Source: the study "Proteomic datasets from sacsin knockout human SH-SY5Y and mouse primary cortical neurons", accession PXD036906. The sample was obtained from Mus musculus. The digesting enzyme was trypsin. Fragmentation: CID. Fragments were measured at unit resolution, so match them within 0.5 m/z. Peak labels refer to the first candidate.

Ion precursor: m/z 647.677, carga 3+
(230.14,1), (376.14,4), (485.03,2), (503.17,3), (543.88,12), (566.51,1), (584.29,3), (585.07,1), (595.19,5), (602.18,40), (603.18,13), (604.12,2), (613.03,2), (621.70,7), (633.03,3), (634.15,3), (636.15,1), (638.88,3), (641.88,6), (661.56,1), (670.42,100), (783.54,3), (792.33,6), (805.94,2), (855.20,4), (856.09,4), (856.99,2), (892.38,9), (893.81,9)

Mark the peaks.
| m/z | ion |
|---|---|
| 376.14 | y1+ +K(tmt) |
| 602.18 | y3+ +PE |
| 543.88 | y8++ |
| 595.19 | b3+ +(tmt)-TYT |
| 855.20 | b5+ +ME |
| 613.03 | b9++ |
| 670.42 | b10++ +D |
| 783.54 | b12++ +PE |
| 641.88 | prec-H2O+++ |
| 603.18 | y3+ M+1 |

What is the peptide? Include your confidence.
(tmt)-TYTMEGVRGDPEK(tmt), probability 0.99

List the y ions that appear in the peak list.
y1, y3 and y8.

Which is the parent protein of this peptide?
Kinesin-like protein KIF3B (Kif3b, Q61771), residues 103 to 115.

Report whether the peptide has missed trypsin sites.
1 found, after R8.